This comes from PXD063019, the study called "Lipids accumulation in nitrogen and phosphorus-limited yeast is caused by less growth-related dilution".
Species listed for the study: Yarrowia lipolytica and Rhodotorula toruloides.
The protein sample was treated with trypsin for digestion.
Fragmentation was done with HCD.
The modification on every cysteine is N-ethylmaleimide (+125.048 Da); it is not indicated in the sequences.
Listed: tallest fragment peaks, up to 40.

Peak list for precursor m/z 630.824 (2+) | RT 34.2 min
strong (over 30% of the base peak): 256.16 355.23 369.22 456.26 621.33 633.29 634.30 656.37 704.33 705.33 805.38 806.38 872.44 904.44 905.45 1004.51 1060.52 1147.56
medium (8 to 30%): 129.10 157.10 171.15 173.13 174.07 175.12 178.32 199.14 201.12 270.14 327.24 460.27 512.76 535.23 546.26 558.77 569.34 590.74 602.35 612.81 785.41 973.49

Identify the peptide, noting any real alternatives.
LSSTSESLSPPR (99%)

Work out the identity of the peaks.
175.12 -> y1; 369.22 -> y3; 456.26 -> y4; 569.34 -> y5; 656.37 -> y6; 785.41 -> y7; 872.44 -> y8; 973.49 -> y9; 1060.52 -> y10; 1147.56 -> y11; 201.12 -> b2; 270.14 -> b3-H2O; 173.13 -> a2
Probable co-eluting peptide: GVVVVTASGNAER (2+, m/z 629.84): 157.10 -> b2; 256.16 -> b3; 355.23 -> b4; 546.26 -> y5; 633.29 -> y6; 704.33 -> y7; 805.38 -> y8; 904.44 -> y9